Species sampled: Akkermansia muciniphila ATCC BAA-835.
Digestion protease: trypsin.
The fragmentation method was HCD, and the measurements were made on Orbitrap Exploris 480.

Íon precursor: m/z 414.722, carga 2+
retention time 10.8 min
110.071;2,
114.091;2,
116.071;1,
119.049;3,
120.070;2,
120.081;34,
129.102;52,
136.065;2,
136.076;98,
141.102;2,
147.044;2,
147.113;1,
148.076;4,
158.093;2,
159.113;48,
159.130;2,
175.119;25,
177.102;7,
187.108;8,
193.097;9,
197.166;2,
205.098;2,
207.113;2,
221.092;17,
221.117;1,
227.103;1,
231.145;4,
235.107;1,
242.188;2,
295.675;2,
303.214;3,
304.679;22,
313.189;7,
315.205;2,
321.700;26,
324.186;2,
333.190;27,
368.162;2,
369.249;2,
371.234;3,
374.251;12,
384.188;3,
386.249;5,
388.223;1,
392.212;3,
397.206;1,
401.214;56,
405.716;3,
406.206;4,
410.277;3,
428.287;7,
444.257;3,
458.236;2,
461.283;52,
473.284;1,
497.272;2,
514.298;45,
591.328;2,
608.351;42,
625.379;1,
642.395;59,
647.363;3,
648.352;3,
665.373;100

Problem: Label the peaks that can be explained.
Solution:
175.119 y1+ +R
303.214 y2+ +K
374.251 y3+ +A
461.283 y4+ +S
231.145 y4++
608.351 y5+ +F
304.679 y5++
665.373 y6+ +G
333.190 y6++
221.092 b2+ +YG
368.162 b3+ +F
158.093 y1-NH3+
444.257 y4-NH3+
591.328 y5-NH3+
295.675 y5-H2O++
647.363 y6-H2O+
648.352 y6-NH3+
324.186 y6-H2O++
193.097 a2+
405.716 prec-H2O++
406.206 prec-NH3++
177.102 GF-CO internal
205.098 GF internal
207.113 FS-CO internal
235.107 FS internal
120.081 imm(F)
136.076 imm(Y)

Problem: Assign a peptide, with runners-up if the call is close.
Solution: YGFSAKR
Estimated confidence: 99%
Runners-up: none in contention
Likely co-fragmented peptide: SVKLPER [z=2] - b2+ 187.108, b3+ 315.205, y3+ 401.214, b4+ 428.287, y4+ 514.298, y5+ 642.395